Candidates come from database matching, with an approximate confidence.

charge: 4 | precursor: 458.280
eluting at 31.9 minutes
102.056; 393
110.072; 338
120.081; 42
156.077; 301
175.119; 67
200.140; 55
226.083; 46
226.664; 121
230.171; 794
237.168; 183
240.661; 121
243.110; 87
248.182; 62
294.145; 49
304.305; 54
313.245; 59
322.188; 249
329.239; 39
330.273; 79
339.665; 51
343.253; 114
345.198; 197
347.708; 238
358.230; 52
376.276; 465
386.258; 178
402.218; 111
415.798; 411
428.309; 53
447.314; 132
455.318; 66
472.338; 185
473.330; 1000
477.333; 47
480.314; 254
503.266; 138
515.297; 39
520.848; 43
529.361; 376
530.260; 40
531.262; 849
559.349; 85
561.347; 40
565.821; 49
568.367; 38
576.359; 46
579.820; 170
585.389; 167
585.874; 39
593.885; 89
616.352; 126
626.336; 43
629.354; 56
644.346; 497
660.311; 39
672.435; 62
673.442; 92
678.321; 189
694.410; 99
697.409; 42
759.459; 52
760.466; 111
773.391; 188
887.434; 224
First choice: (tmt)-N(deam)GELENIK(tmt)PK(tmt) (prob. 0.99)
Modified residues: a TMT 6/10/11-plex tag on the N-terminus, deamidation on N1, a TMT 6/10/11-plex tag on K8 and a TMT 6/10/11-plex tag on K10
Molecular formula: C73[13C]12H143N16[15N]3O24
Calculated mass: 1829.0867 Da
Share of listed intensity explained: 61%
Bonds covered: 9 of 9
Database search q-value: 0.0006
Source protein: Platelet-activating factor acetylhydrolase IB subunit alpha2 (Pafah1b2, O35264)
Order not shown by the fragments: none
Identified fragments: 376.276 y1, 473.330 y2, 237.168 y2^2, 415.798 y3^2, 472.338 y4^2, 529.361 y5^2, 593.885 y6^2, 345.198 b1, 402.218 b2, 531.262 b3, 644.346 b4, 773.391 b5, 887.434 b6, 455.318 y2-18, 520.848 y5-17^2, 626.336 b4-18, 503.266 a3, 616.352 a4, 585.389 int(NIK(tmt)), 102.056 imm(E), 230.171 tag ion

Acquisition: Species of origin: Rattus norvegicus. The sample: material: adenohypophysis; multiplexed conditions: negative control and GnRH (gonadorelin) treated. Proteins were digested with trypsin. Recorded with HCD fragmentation (instrument: Q Exactive HF).